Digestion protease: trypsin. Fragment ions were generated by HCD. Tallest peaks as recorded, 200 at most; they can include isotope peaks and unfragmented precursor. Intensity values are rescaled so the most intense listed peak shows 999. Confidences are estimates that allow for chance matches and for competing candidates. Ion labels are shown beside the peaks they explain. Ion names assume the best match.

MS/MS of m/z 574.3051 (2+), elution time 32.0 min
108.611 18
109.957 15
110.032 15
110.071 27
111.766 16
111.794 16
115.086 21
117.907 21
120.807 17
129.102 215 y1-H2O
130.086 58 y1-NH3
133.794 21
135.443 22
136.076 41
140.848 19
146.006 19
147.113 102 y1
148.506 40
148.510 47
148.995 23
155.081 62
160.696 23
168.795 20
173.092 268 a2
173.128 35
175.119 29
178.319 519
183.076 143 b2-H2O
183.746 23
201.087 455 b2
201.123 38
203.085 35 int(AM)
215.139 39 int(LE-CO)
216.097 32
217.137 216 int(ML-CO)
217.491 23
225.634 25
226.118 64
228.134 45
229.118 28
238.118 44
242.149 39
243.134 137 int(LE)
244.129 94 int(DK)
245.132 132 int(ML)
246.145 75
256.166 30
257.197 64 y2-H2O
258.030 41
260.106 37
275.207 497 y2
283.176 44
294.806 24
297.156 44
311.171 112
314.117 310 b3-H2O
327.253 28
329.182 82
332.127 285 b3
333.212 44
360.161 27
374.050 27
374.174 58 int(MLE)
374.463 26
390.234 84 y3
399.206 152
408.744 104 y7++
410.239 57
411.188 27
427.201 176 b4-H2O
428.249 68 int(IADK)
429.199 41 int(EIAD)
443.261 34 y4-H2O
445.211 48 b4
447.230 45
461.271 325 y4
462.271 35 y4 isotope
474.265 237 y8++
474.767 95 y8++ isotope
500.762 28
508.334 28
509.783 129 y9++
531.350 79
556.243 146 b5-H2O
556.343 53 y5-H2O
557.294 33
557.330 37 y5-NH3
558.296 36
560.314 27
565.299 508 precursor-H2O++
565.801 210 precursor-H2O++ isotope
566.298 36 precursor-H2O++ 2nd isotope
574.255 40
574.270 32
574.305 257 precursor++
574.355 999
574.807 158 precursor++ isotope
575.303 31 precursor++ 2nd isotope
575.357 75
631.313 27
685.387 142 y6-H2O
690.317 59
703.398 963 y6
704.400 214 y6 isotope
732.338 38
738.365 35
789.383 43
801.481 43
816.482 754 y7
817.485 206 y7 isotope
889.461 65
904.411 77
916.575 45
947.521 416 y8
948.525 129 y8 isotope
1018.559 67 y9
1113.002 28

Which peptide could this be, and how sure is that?
- EAMLEIADKK (0.99)